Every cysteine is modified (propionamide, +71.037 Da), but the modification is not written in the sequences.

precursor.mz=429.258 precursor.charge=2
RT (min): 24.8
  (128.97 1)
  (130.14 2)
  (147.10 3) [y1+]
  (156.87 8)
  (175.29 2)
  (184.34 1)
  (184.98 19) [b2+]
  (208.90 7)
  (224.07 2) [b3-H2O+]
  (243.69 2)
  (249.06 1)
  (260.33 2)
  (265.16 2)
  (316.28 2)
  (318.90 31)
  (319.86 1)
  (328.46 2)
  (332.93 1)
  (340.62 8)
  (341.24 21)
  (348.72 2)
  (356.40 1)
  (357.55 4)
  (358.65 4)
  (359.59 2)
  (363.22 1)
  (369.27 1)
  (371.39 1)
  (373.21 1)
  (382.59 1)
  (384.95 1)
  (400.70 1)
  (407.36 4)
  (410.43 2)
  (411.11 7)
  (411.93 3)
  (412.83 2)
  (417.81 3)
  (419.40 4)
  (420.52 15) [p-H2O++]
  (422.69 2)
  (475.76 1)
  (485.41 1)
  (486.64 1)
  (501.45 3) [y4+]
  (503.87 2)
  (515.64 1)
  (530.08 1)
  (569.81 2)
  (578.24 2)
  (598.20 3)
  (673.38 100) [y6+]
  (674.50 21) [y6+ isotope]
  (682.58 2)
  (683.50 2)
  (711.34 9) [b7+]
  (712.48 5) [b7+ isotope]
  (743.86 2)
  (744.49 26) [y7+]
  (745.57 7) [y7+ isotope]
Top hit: IAGDQIIK - 0.99
Bonds covered: 4 of 7; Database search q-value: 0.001; From protein: SufD family Fe-S cluster assembly protein (CPZ25_015610, A0A4V1GML2); Protein positions: 278-285; Neutral mass: 856.501 Da

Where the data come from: The sample under study is from Eubacterium maltosivorans. The sample: material: cells; time: late exponential phase. Peptides were produced with trypsin as the protease. Spectra were recorded on LTQ Orbitrap using CID fragmentation. Low-resolution MS/MS; allow 0.5 m/z on fragment masses.